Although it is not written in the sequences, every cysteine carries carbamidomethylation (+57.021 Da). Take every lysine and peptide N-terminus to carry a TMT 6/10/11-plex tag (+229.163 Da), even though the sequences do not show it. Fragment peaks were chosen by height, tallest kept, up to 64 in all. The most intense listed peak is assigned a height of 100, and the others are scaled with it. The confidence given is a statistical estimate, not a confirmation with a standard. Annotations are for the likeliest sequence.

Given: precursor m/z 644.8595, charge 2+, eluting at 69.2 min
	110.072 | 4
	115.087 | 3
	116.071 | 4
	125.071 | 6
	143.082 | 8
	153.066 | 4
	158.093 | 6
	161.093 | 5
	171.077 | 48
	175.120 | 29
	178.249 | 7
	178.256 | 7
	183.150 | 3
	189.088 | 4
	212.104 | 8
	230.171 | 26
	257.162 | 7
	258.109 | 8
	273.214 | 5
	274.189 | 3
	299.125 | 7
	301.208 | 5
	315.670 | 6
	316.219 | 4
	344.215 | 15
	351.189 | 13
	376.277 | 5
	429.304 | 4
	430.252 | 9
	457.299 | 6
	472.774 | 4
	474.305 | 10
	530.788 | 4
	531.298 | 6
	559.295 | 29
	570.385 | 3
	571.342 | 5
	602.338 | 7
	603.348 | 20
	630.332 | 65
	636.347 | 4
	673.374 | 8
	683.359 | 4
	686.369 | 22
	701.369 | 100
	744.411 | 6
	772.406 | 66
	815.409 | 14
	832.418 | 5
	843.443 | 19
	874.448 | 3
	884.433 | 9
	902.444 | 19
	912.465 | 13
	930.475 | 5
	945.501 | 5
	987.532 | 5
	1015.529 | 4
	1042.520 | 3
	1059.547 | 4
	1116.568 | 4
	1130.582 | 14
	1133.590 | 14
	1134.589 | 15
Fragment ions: {"y1-NH3": 158.093, "y1": 175.120, "intact tag": 230.171, "y2-NH3": 257.162, "y2": 274.189, "a1": 316.219, "b1": 344.215, "a2": 429.304, "b2": 457.299, "y4": 474.305, "b3": 571.342, "y5": 603.348, "p-NH3 2+": 636.347, "b4": 686.369, "b5": 815.409, "y7": 832.418, "a6": 874.448, "b6-H2O": 884.433, "b6": 902.444, "y8": 945.501, "a7": 987.532, "b7": 1015.529}
Plausible peptides: {"NLNDESLVR": "99%"}
Elemental formula: C51[13C]4H94N15[15N]O19
Calculated mass: 1287.6986 Da
Cleavages seen: 8 of 8
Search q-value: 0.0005
From protein: Urocanate reductase (Dhaf_4309, B8FUP4)
Protein positions: 119-127
Species: Desulfitobacterium hafniense
Measured neutral mass: 1287.704 Da
Termini: one end was not made by the enzyme
Order not shown by the fragments: none

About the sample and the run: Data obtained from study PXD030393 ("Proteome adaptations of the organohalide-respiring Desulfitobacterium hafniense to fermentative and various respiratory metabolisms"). Sample: Desulfitobacterium hafniense DCB-2. Recorded for this sample: strain: DCB-2; material: cells; extract: OFF-Gel peptide fraction; fraction: 02. Enzymatic digestion was performed using trypsin. Fragmentation was carried out by HCD, with Orbitrap Fusion Lumos as the instrument.